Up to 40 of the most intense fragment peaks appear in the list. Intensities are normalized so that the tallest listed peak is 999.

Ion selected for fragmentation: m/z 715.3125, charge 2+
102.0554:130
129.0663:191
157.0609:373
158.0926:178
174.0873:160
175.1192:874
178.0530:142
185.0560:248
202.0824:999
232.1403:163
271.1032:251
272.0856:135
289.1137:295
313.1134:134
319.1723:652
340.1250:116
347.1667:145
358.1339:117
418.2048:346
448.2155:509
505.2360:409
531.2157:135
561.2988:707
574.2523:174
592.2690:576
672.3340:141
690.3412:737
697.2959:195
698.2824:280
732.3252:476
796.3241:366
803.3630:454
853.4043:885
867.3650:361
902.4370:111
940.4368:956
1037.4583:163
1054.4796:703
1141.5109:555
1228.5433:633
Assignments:
y1 175.1192
y2 232.1403
y3 319.1723
y4 448.2155
y5 561.2988
y6 690.3412
y7 853.4043
y8 940.4368
y9 1054.4796
y10 1141.5109
y11 1228.5433
b2 202.0824
b3 289.1137
y1-NH3 158.0926
y6-H2O 672.3340
y7-H2O++ 418.2048
y9-NH3 1037.4583
b2-NH3 185.0560
b3-H2O 271.1032
b3-NH3 272.0856
b4-H2O 358.1339
a2 174.0873
imm. E 102.0554
Possible identities:
- SNSSNSYELESGR	secure
PTMs: none; Mass error: -0.9 ppm; Share of listed intensity explained: 69%; Backbone bonds with an ion: 11 of 12; Taxon: Saccharomyces cerevisiae; Neutral mass: 1428.610 Da

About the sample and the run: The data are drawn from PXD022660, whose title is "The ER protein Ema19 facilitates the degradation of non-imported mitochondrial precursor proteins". Organisms in this study: Chlamydomonas reinhardtii and Saccharomyces cerevisiae. Sample details: material: cell lysate; medium: full medium with 2% glucose; extract: GFP-Trap co-immunoprecipitation, on-bead tryptic digest. Proteolysis: trypsin. Which instrument? Q Exactive HF. Note that fragments of known charge are reported as if singly charged.